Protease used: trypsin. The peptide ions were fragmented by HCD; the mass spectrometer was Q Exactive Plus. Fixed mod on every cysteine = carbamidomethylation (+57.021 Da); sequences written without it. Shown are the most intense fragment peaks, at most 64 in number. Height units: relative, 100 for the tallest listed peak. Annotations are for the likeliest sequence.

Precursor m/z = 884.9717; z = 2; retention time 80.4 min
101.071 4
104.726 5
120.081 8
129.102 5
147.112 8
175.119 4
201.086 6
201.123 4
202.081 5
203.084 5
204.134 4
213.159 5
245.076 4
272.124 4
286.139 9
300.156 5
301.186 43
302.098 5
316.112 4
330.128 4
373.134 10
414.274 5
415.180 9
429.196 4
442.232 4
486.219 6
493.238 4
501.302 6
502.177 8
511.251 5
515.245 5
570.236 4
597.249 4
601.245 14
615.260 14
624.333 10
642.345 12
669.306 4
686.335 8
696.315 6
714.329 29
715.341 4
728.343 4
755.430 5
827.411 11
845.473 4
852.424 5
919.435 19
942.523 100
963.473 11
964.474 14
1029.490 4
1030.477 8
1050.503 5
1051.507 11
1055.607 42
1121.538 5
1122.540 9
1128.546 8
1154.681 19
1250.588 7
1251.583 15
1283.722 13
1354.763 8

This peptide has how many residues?
The peptide is 18 residues long.

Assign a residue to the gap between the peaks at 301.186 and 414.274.
Gap of 113.088 observed, consistent with residue mass 113.084 for leucine or isoleucine (L/I).

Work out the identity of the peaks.
- y1 +K, 147.112
- y2 +G, 204.134
- y3 +P, 301.186
- y4 +L, 414.274
- y5 +S, 501.302
- y9, 845.473
- y10 +P, 942.523
- y11 +L, 1055.607
- y12 +V, 1154.681
- y13 +E, 1283.722
- y14 +A, 1354.763
- b3 +IGD, 286.139
- b4 +E, 415.180
- b5 +A, 486.219
- b6 +E, 615.260
- b7 +V, 714.329
- b8 +L, 827.411
- y1-H2O, 129.102
- b6-H2O, 597.249
- b7-H2O, 696.315
- a7, 686.335
- int(EA), 201.086
- int(LS), 201.123
- int(VL), 213.159
- int(DE), 245.076
- int(PSS), 272.124
- int(AEV), 300.156
- int(GDE), 302.098
- int(DEA), 316.112
- int(EAE), 330.128
- int(GDEA), 373.134
- int(EAEV), 429.196
- int(PSSGL), 442.232

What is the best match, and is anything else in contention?
IGDEAEVLPSSGLSLPGK
Confidence in the match: 0.99

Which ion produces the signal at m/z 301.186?
The identity of the m/z 301.186 peak is y3: the last 3 residues (PGK), charge 1+.